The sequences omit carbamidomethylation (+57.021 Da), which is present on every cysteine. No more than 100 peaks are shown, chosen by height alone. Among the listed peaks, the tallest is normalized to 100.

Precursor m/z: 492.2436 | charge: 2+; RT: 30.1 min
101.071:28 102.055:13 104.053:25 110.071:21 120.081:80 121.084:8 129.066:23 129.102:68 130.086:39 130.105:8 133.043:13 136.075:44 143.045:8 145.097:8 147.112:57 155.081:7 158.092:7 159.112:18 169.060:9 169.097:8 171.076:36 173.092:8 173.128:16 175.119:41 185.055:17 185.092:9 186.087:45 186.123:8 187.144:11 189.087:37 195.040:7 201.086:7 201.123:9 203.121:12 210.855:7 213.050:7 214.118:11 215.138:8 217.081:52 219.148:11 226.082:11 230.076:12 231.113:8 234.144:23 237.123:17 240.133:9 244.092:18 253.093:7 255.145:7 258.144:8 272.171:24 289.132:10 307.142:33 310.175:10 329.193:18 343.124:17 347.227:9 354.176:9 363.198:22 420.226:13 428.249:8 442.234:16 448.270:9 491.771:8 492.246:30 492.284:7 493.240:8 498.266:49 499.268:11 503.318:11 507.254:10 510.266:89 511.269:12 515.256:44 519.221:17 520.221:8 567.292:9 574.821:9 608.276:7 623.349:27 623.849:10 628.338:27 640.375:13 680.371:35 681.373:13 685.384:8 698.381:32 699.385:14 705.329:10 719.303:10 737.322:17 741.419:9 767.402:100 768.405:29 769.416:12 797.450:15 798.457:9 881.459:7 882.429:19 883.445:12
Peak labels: 767.402 y7, 510.266 y4, 120.081 Imm-F, 217.081 b2, 175.119 y1, 189.087 a2, 680.371 y6, 768.405 y7 iso1, 623.349 y5, 363.198 y3, 882.429 y8, 343.124 b4-H2O, 681.373 y6 iso1, 511.269 y4 iso1, 240.133 internal SGI-H2O, 258.144 internal SGI, 121.084 Imm-F iso1, 158.092 y1-NH3
Peptide: TDSGIFSTR
Probability: 99%
Other candidates: none found
PTMs: none
Backbone bonds with an ion: 7 of 8
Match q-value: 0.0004
Observed mass: 982.473 Da
Order taken from the database: S7-T8

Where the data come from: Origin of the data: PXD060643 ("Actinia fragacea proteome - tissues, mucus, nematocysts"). The sample was obtained from Actinia fragacea. The sample: material: nematocysts; extract: SDT buffer protein extract, trypsin digest. Proteolytic enzyme: trypsin. For these measurements the instrument was Q Exactive HF.